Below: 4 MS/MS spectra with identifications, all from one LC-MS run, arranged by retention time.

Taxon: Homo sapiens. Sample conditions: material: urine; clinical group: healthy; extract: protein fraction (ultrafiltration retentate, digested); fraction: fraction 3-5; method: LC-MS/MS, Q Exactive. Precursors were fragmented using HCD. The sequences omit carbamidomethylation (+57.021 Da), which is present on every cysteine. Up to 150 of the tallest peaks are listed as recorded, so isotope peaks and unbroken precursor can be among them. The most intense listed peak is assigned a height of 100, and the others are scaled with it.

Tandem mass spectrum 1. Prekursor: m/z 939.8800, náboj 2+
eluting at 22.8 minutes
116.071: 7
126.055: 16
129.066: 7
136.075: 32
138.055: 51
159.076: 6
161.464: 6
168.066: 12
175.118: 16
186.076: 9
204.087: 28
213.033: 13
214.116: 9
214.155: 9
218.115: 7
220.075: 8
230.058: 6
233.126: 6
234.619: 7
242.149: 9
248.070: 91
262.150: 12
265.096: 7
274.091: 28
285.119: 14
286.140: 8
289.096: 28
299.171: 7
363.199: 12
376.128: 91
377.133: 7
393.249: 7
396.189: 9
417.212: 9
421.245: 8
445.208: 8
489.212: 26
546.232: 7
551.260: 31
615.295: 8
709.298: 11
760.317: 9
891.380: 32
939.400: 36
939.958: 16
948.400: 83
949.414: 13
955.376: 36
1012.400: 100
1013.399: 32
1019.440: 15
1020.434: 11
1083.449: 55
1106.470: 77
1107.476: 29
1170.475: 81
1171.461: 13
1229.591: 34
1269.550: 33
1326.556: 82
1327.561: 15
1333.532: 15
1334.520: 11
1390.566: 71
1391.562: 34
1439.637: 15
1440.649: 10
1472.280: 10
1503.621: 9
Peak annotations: 1012.400 y(9) | 376.128 b(3) | 248.070 b(2) | 948.400 y(9)-CH4SO | 1326.556 y(13)-CH4SO | 1170.475 y(11) | 1106.470 y(11)-CH4SO | 1390.566 y(13) | 1083.449 y(10) | 955.376 y(8) | 1391.562 y(13) iso1 | 136.075 imm Y | 891.380 y(8)-CH4SO | 1013.399 y(9) iso1 | 551.260 y(5) | 1107.476 y(11)-CH4SO iso1 | 289.096 internal CQ | 489.212 b(4) | 175.118 y(1) | 1019.440 y(10)-CH4SO | 1333.532 y(12) | 1439.637 y(14)-CH4SO | 1327.561 y(13)-CH4SO iso1 | 262.150 y(2) | 363.199 y(3) | 709.298 b(6) | 1440.649 y(14)-CH4SO iso1 | 214.155 internal QL-CO | 242.149 internal QL | 1503.621 y(14) | 220.075 a(2) | 377.133 b(3) iso1 | 546.232 b(5) | 299.171 internal QLG | 129.066 internal AG | 159.076 internal SA | 230.058 b(2)-H2O
Putative peptide: SCQLGYSAGPCM[+15.9949]GMTSR (confidence 98%)
Theoretical neutral mass: 1877.7529 Da
Measured neutral mass: 1877.745 Da

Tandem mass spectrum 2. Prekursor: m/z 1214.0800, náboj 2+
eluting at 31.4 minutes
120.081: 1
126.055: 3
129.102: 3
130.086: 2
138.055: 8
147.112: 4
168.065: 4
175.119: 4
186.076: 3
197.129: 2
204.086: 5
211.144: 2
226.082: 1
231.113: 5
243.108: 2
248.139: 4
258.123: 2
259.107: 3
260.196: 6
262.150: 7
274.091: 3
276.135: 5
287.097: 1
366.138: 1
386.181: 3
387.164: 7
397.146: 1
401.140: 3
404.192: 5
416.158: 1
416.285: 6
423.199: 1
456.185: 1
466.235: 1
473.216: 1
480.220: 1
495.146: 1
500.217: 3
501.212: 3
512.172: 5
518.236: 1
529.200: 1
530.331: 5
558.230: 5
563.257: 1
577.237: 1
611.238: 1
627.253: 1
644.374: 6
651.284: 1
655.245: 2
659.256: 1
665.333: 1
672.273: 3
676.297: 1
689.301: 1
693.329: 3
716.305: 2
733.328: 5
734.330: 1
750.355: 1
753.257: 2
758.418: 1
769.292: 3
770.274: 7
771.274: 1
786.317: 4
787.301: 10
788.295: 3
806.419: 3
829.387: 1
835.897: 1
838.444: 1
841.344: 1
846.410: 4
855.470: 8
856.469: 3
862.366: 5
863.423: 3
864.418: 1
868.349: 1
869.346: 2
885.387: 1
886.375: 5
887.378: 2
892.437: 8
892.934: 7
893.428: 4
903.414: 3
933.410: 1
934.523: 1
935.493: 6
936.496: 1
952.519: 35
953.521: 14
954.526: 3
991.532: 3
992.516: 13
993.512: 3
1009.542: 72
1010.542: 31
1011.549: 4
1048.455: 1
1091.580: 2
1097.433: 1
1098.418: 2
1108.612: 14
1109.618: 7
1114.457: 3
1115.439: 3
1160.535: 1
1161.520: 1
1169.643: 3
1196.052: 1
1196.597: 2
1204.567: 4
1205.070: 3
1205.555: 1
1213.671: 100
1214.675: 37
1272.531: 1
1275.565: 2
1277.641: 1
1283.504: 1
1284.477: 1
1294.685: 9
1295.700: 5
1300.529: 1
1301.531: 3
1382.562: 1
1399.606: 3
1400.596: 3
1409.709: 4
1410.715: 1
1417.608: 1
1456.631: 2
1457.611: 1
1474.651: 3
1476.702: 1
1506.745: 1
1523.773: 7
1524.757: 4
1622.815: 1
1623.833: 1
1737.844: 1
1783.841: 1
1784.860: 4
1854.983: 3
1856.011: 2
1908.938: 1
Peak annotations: 1009.542 y(10) | 952.519 y(9) | 1010.542 y(10) iso1 | 1108.612 y(11) | 953.521 y(9) iso1 | 992.516 y(10)-NH3 | 787.301 b(7)-NH3 | 1294.685 y(12) | 855.470 y(8) | 387.164 b(3)-NH3 | 1109.618 y(11) iso1 | 1523.773 y(14) | 416.285 y(4) | 260.196 y(2) | 935.493 y(9)-NH3 | 644.374 y(6) | 404.192 b(3) | 530.331 y(5) | 558.230 b(5)-NH3 | 276.135 b(2) | 886.375 b(8)-NH3 | 248.139 a(2) | 1011.549 y(10) iso2 | 147.112 y(1) | 786.317 b(7)-H2O | 1204.567 precursor-H2O²⁺ | 1409.709 y(13) | 1205.070 precursor-H2O²⁺ iso1 | 1115.439 b(10)-NH3 | 1400.596 b(12)-NH3 | 129.102 y(1)-H2O | 1114.457 b(10)-H2O | 500.217 b(4)-H2O | 386.181 b(3)-H2O | 259.107 b(2)-NH3 | 993.512 y(10)-NH3 iso1 | 672.273 b(6)-NH3 | 1474.651 b(13) | 501.212 b(4)-NH3 | 856.469 y(8) iso1 | 401.140 internal NGND | 954.526 y(9) iso2 | 1399.606 b(12)-H2O | 1301.531 b(11)-NH3 | 1091.580 y(11)-NH3 | 258.123 b(2)-H2O | 243.108 internal QN | 1456.631 b(13)-H2O | 130.086 y(1)-NH3 | 887.378 b(8)-NH3 iso1 | 689.301 b(6) | 936.496 y(9)-NH3 iso1 | 1737.844 y(16) | 1506.745 y(14)-NH3 | 885.387 b(8)-H2O | 423.199 internal PPNN | 1300.529 b(11)-H2O | 1457.611 b(13)-NH3 | 838.444 y(8)-NH3 | 1622.815 y(15) | 518.236 b(4) | 120.081 imm F | 1417.608 b(12) | 287.097 internal GND | 1908.938 y(18) | 1277.641 y(12)-NH3 | 758.418 y(7) | 1410.715 y(13) iso1 | 416.158 internal NDW
Putative peptide: QFQNGNDVNDWVGPPNNNGVIK at M+1 (confidence 90%)
Theoretical neutral mass: 2425.1411 Da
Measured neutral mass: 2426.145 Da (M+1 peak)

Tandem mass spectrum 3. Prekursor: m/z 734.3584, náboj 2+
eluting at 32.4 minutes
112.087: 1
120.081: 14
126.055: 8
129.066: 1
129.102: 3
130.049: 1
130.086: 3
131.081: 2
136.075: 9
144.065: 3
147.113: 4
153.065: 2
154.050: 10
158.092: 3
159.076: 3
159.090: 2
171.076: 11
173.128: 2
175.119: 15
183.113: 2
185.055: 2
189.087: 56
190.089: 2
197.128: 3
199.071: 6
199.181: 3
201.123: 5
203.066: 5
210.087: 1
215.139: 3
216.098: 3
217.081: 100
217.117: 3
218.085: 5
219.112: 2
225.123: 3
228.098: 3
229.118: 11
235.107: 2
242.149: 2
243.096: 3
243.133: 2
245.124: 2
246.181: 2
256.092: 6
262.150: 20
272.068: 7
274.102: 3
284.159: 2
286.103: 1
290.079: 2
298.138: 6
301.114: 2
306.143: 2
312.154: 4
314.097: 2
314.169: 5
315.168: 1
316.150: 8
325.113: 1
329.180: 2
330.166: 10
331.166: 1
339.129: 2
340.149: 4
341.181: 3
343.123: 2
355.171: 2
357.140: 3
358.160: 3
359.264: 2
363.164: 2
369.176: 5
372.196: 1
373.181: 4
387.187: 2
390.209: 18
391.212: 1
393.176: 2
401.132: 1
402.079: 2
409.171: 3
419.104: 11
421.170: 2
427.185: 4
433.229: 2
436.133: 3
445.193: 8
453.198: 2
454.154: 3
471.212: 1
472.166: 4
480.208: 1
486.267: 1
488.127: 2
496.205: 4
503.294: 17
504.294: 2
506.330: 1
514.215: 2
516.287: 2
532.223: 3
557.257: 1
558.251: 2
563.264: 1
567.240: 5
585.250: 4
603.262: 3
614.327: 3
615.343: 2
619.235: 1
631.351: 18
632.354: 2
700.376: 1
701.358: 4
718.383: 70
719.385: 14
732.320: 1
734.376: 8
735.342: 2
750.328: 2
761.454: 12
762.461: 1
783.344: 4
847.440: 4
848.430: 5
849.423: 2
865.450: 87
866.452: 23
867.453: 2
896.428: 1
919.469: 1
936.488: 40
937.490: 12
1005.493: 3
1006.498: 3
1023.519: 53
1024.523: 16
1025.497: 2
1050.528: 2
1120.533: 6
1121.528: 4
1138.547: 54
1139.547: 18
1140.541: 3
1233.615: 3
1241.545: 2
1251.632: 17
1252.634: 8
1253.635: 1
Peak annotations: 217.081 b(2) | 865.450 y(7) | 718.383 y(6) | 189.087 a(2) | 1138.547 y(10) | 1023.519 y(9) | 936.488 y(8) | 866.452 y(7) iso1 | 262.150 y(2) | 390.209 y(3) | 631.351 y(5) | 1139.547 y(10) iso1 | 503.294 y(4) | 1251.632 y(11) | 1024.523 y(9) iso1 | 175.119 y(1) | 719.385 y(6) iso1 | 120.081 imm F | 937.490 y(8) iso1 | 229.118 internal LD | 330.166 b(3) | 1252.634 y(11) iso1 | 316.150 internal LDS | 445.193 b(4) | 298.138 internal LDS-H2O | 1120.533 y(10)-H2O | 256.092 internal DSA-H2O | 199.071 b(2)-H2O | 218.085 b(2) iso1 | 201.123 internal LD-CO | 848.430 y(7)-NH3 | 203.066 internal DS | 312.154 b(3)-H2O | 427.185 b(4)-H2O | 1121.528 y(10)-H2O iso1 | 373.181 y(3)-NH3 | 340.149 internal ELD-H2O | 585.250 b(6)-H2O | 847.440 y(7)-H2O | 701.358 y(6)-NH3 | 603.262 b(6) | 159.076 internal SA | 225.123 internal EL-H2O | 1140.541 y(10) iso2 | 216.098 internal SQ | 274.102 internal DSA | 614.327 y(5)-NH3 | 532.223 b(5) | 358.160 internal ELD | 1233.615 y(11)-H2O | 158.092 y(1)-NH3 | 215.139 internal EL-CO | 185.055 internal DS-H2O | 387.187 internal LDSA | 514.215 b(5)-H2O | 190.089 a(2) iso1 | 235.107 internal FS | 750.328 b(7) | 632.354 y(5) iso1 | 306.143 internal SAF | 242.149 internal QL | 393.176 internal SAFS | 329.180 internal SQL | 504.294 y(4) iso1 | 131.081 internal SA-CO | 867.453 y(7) iso2 | 421.170 internal DSAF | 363.164 internal FSQ | 433.229 y(7)²⁺ | 243.133 internal EL | 245.124 y(2)-NH3 | 219.112 internal AF | 700.376 y(6)-H2O | 919.469 y(8)-NH3 | 331.166 b(3) iso1 | 391.212 y(3) iso1 | 486.267 y(4)-NH3 | 372.196 y(3)-H2O | 1253.635 y(11) iso2 | 732.320 b(7)-H2O | 112.087 imm R-NH3
Putative peptide: SELDSAFSQLQSR (confidence 99%)
Theoretical neutral mass: 1466.7001 Da
Measured neutral mass: 1466.702 Da

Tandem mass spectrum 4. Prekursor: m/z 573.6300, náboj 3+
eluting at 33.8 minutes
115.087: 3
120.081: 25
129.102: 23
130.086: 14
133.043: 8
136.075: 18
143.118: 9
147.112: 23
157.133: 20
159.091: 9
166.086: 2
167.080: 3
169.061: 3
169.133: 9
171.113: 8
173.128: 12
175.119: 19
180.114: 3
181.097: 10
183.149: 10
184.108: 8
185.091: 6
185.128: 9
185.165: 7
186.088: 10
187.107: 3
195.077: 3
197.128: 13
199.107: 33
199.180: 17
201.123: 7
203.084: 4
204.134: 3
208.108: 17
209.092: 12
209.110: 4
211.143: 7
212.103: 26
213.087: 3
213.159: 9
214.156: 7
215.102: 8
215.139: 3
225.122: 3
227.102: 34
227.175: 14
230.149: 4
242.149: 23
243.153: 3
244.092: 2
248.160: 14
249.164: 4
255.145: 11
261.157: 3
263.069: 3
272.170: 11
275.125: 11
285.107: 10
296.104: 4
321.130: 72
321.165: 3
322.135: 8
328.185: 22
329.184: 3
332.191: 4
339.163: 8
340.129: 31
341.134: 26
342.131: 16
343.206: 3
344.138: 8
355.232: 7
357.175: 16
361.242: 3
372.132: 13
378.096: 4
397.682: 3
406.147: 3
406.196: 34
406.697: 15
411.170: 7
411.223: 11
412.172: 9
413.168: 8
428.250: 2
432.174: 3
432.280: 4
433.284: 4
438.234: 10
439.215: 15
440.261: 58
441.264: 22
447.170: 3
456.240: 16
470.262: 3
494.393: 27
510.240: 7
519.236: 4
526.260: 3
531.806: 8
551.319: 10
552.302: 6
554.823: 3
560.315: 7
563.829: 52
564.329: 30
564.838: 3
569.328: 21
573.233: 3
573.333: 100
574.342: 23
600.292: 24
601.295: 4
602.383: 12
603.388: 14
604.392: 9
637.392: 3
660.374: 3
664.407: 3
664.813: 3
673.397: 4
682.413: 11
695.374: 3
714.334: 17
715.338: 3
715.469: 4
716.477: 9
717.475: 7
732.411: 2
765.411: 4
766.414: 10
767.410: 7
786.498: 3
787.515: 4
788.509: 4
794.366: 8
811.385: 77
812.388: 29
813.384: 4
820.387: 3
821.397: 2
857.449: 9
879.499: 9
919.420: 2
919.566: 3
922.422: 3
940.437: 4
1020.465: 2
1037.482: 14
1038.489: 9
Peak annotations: 811.385 y(7) | 440.261 y(4) | 406.196 y(7)²⁺ | 812.388 y(7) iso1 | 600.292 y(5) | 242.149 b(2) | 441.264 y(4) iso1 | 328.185 internal LDV | 569.328 b(5) | 175.119 y(1) | 714.334 y(6) | 357.175 b(3) | 456.240 b(4) | 439.215 b(4)-NH3 | 406.697 y(7)²⁺ iso1 | 1037.482 y(9) | 372.132 internal PNC | 272.170 y(2) | 255.145 y(2)-NH3 | 682.413 b(6) | 438.234 b(4)-H2O | 551.319 b(5)-H2O | 1038.489 y(9) iso1 | 133.043 imm C(cam) | 339.163 b(3)-H2O | 794.366 y(7)-NH3 | 510.240 y(9)-H2O²⁺ | 214.156 a(2) | 552.302 b(5)-NH3 | 601.295 y(5) iso1 | 813.384 y(7) iso2 | 940.437 y(8) | 519.236 y(9)²⁺ | 397.682 y(7)-NH3²⁺ | 225.122 b(2)-NH3 | 329.184 a(3) | 922.422 y(8)-H2O | 343.206 y(3) | 664.407 b(6)-H2O | 715.338 y(6) iso1 | 243.153 b(2) iso1 | 428.250 a(4) | 1020.465 y(9)-NH3
Putative peptide: QLDVLLPEPNCPAPR (confidence 90%)
Theoretical neutral mass: 1717.8821 Da
Measured neutral mass: 1717.868 Da